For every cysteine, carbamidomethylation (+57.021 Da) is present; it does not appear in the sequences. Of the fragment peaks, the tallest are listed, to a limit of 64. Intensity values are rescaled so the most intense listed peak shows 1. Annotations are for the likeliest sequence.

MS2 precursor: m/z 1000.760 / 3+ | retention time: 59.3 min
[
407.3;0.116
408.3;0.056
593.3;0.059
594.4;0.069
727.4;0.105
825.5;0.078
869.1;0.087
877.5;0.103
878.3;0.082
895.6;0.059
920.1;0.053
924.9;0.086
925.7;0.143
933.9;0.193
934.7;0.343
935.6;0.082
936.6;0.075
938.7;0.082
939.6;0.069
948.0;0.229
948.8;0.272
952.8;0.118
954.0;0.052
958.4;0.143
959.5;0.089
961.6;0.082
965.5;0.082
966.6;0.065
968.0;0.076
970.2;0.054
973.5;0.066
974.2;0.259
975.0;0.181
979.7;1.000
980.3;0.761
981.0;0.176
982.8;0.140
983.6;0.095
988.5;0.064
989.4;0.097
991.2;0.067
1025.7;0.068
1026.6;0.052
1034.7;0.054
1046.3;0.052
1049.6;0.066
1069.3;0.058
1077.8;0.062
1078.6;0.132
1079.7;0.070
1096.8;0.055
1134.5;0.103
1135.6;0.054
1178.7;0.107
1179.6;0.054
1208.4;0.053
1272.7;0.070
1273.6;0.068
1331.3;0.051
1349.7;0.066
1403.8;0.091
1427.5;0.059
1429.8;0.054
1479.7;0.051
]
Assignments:
- y6, 825.5
- y7 +L, 938.7
- y15++, 933.9
- y16++ +N, 991.2
- y17++ +S, 1034.7
- y20++ +FIS, 1208.4
- y21++ +E, 1272.7
- y23++ +M[Oxidation]D, 1403.8
- b16++, 952.8
- b17++ +A, 988.5
- b23++, 1349.7
- y15-H2O++, 924.9
- b17-H2O++, 979.7
- b10 or y19++, 1134.5
Call: HGM[Oxidation]DEFISSNPCNFDHASLFEM[Oxidation]VQR
Confidence: confident, 99%
PTMs: oxidation on M3 and oxidation on M22; Calculated monoisotopic mass: 2999.2637 Da; Share of listed intensity explained: 28%; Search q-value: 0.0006; Organism: Mus musculus; Residues whose order the peaks leave open: H1-G2, M3-D4, F6-S8, P11-H16, F20-V23, Q24-R25

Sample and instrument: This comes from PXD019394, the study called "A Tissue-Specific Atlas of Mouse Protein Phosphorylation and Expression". The origin of the sample is Mus musculus. Part of a tissue atlas of mouse protein expression and phosphorylation across nine tissues. These runs hold brain protein expression profiled by GeLC-MS, with 12 gel slices, and testis phosphoproteome profiled by SCX fractionation and IMAC enrichment, with 12 fractions each injected twice. Sample details: run type: fraction series; material: brain; extract: whole proteome, in-gel tryptic digest; fraction: 3. Proteins were subjected to digestion with trypsin. The instrument in this experiment was LTQ Orbitrap; ions were fragmented by CID. Fragments were measured at unit resolution, so match them within 0.5 m/z.